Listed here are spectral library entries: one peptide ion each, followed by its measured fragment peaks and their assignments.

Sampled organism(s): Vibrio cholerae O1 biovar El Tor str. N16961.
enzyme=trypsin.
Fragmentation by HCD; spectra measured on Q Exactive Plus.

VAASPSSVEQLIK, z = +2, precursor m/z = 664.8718
120.081   153
129.102   72 "y1-H2O"
130.086   67 "y1-NH3"
131.081   45 "int(AS-CO)"
136.075   34
143.081   45 "int(AA)"
143.117   369 "a2"
147.112   154 "y1"
157.097   84 "int(SP-CO)"
159.076   131 "int(AS)"
169.133   38
171.112   805 "b2"
185.091   117 "int(SP)"
197.128   90
205.097   39
212.102   36 "int(AAS-H2O)"
213.123   43
230.113   98 "int(AAS)"
233.128   64
240.133   40
242.149   355 "b3"
254.113   47
258.144   47
260.196   75 "y2"
272.170   64
284.159   86
301.186   48 "a4"
311.170   92 "b4-H2O"
329.181   123 "b4"
331.138   34
353.181   53 "int(EQL-H2O)"
371.191   55 "int(EQL)"
373.280   43 "y3"
376.160   56
430.208   73
500.233   55 "int(PSSVE)"
500.786   407 "y9^2+"
501.341   74 "y4"
535.297   82 "y10-H2O^2+"
544.301   73 "y10^2+"
570.815   44 "y11-H2O^2+"
584.351   89
628.292   95 "int(PSSVEQ)"
630.382   139 "y5"
655.388   129
713.380   45
723.364   51
726.424   238
729.448   91 "y6"
741.374   160
816.480   227 "y7"
828.408   45 "b9"
837.451   46
854.459   92
855.465   387
885.504   36 "y8-H2O"
903.511   328 "y8"
913.496   36
954.534   82
1000.564   999 "y9"
1069.528   48
1087.597   258 "y10"
1158.633   273 "y11"
1229.673   62 "y12"
ID confidence: 0.99

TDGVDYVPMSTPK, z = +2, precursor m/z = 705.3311
129.066   43
129.102   178 "y1-H2O"
136.075   56 "immonium Y"
147.112   50 "y1"
157.097   43 "int(GV)"
161.092   47
171.076   127
173.055   32 "int(DG)"
173.128   30
183.148   77
189.086   165 "a2"
201.123   31
211.143   32
217.081   314 "b2"
226.119   29
226.154   40 "y2-H2O"
229.100   35 "int(PM)"
244.165   185 "y2"
251.102   31 "int(DY-CO)"
256.092   42 "b3-H2O"
272.123   102 "int(DGV)"
274.102   548 "b3"
279.096   57 "int(DY)"
309.154   59
327.165   179
345.176   205 "a4"
345.215   71 "y3"
373.171   60 "b4"
378.165   47 "int(VDY)"
379.198   38
381.158   40
387.148   42 "int(DGVD)"
398.730   32
399.169   113
407.191   32
417.178   100 "int(PMST)"
432.247   62 "y4"
435.186   45 "int(GVDY)"
442.191   39
456.317   37
470.186   63 "b5-H2O"
488.194   55 "b5"
534.256   26
543.349   25
593.300   42
624.321   30
633.248   45 "b6-H2O"
642.322   41 "y6-H2O"
644.397   99
651.256   36 "b6"
660.336   999 "y6"
683.370   31
731.427   38
732.314   25 "b7-H2O"
743.403   66
759.404   249 "y7"
832.476   38
910.461   40
922.467   203 "y8"
1001.475   26
1037.494   507 "y9"
1136.562   39 "y10"
1193.583   116 "y11"
1285.602   95
ID confidence: 0.99

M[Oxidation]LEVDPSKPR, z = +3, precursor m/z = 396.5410
120.081   999
129.102   448
130.086   109
136.075   123
141.102   110
148.017   172
169.133   416
175.118   387 "y1"
211.818   116
233.130   147 "a2"
261.124   124 "b2"
272.171   536 "y2"
292.677   770 "y5^2+"
311.125   445
400.263   148 "y3"
403.193   198
467.212   190
487.298   480 "y4"
540.266   231 "b5-CH4SO"
557.271   181
559.283   126
584.347   614 "y5"
646.312   224
927.053   132
ID confidence: 0.99

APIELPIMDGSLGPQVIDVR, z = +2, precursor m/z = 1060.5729
116.070   30
141.102   98 "a2"
169.097   196 "b2"
175.118   94 "y1"
183.149   289 "int(PI-CO)"
211.143   234 "int(PI)"
215.138   21 "int(IE-CO)"
237.158   21
243.133   65 "int(IE)"
254.186   33 "a3"
264.170   91 "b3-H2O"
274.186   531 "y2"
282.180   139 "b3"
288.202   53
298.138   22
314.170   44
333.191   40
340.185   403 "int(PIE)"
342.184   32 "int(PIM)"
356.217   24 "int(IEL)"
365.217   22
382.235   27
383.228   115 "a4"
389.213   112 "y3"
393.211   72 "b4-H2O"
411.222   853 "b4"
413.223   24
425.274   57
453.269   339 "int(PIEL)"
457.209   83 "int(PIMD)"
478.301   46
479.285   62
496.311   422 "a5"
502.297   87 "y4"
506.296   52 "b5-H2O"
524.306   497 "b5"
530.328   584
592.371   22
601.265   24 "int(PIMDGS)"
601.367   40 "y5"
621.358   70 "b6"
696.334   40
697.365   25
714.343   29
734.445   55 "b7"
794.423   43
798.921   119 "y15^2+"
826.476   163 "y7"
855.465   44 "y16^2+"
865.482   40 "b8"
883.496   373 "y8"
980.508   34 "b9"
996.584   111 "y9"
1083.612   66 "y10"
1140.633   418 "y11"
1255.660   249 "y12"
1323.658   75
1386.701   230 "y13"
1499.783   68 "y14"
1578.827   28 "y15-H2O"
1579.819   33 "y15-NH3"
1596.838   999 "y15"
1709.921   72 "y16"
1838.964   32 "y17"
ID confidence: 0.99